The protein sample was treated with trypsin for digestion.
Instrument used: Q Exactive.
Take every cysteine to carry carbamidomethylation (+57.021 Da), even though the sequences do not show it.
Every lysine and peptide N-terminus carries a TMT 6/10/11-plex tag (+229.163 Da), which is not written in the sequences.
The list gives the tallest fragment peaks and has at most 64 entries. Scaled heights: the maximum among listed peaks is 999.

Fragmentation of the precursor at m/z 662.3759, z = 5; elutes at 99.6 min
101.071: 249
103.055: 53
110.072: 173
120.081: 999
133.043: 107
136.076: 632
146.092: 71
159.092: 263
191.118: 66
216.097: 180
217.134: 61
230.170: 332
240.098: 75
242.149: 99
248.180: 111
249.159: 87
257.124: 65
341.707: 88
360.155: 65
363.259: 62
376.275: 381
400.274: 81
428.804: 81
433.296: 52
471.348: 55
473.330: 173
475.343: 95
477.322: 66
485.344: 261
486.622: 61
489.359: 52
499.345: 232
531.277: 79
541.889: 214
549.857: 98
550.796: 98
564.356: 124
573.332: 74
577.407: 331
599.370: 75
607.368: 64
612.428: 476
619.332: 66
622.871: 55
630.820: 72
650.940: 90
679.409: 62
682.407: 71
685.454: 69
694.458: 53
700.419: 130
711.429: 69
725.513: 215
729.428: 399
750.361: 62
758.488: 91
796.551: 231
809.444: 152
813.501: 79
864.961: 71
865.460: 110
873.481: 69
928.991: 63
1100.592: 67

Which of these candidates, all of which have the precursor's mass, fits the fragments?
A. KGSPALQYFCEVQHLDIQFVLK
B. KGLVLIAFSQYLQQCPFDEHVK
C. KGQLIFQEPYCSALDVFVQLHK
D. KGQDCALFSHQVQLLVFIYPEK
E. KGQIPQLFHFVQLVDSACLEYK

B, which is KGLVLIAFSQYLQQCPFDEHVK. How many b and y ions does each candidate match? 2 for A, 12 for B, 1 for C, 1 for D and 1 for E.

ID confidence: secure
Interpreted peaks: F immonium (120.081) | Y immonium (136.076) | y1 (376.275) | intact tag (230.170) | b7++ (577.407) | b5++ (485.344) | Q immonium (101.071) | b6++ (541.889) | internal SQ (216.097) | H immonium (110.072) | C(cam) immonium (133.043) | internal LQ (242.149) | y7++ (550.796) | y2 (475.343) | b10++ (758.488) | b8++ (650.940) | b4++ (428.804) | y8++ (630.820) | b9-H2O++ (685.454) | y7 (1100.592) | internal PFD (360.155) | internal QQ (257.124) | y10-NH3++ (750.361) | b9++ (694.458)